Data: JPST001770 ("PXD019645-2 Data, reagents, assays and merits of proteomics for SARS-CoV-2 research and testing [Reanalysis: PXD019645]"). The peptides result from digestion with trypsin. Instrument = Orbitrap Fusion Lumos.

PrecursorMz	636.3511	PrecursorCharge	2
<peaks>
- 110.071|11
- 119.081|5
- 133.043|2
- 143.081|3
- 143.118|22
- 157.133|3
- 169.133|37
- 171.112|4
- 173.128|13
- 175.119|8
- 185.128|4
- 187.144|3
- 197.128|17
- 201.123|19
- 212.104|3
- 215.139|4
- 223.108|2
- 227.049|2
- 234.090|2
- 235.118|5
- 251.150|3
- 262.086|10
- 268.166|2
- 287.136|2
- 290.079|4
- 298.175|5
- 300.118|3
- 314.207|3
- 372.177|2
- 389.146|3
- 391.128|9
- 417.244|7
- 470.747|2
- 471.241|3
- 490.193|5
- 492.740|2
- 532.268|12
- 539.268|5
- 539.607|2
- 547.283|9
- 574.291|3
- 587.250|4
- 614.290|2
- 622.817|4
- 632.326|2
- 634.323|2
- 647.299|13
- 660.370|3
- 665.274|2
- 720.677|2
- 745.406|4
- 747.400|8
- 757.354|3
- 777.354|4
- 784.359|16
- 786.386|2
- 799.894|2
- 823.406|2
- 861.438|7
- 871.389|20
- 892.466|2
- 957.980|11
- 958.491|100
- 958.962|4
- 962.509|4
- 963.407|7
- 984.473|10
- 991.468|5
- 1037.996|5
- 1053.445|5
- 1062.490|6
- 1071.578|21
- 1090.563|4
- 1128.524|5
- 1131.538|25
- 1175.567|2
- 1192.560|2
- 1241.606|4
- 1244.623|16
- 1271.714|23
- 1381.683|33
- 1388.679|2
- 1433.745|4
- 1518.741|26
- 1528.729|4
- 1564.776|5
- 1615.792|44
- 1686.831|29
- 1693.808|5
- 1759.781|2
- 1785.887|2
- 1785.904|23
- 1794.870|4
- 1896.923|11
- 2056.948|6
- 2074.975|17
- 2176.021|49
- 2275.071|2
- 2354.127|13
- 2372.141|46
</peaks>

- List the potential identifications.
  SILPNSLGVSER
ID confidence: 0.99

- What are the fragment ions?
  a2 at 173.128, y1 at 175.119, b2 at 201.123, y2-NH3 at 287.136, b3 at 314.207, y9-H2O^2+ at 470.747, y9-NH3^2+ at 471.241, y5 at 547.283, y6 at 660.370, y7 at 747.400, y8 at 861.438, y9 at 958.491, y10 at 1071.578

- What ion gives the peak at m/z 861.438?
  The ion y8 accounts for m/z 861.438: the last 8 residues (NSLGVSER), charge 1+.

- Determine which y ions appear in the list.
  y1, y5, y6, y7, y8, y9 and y10.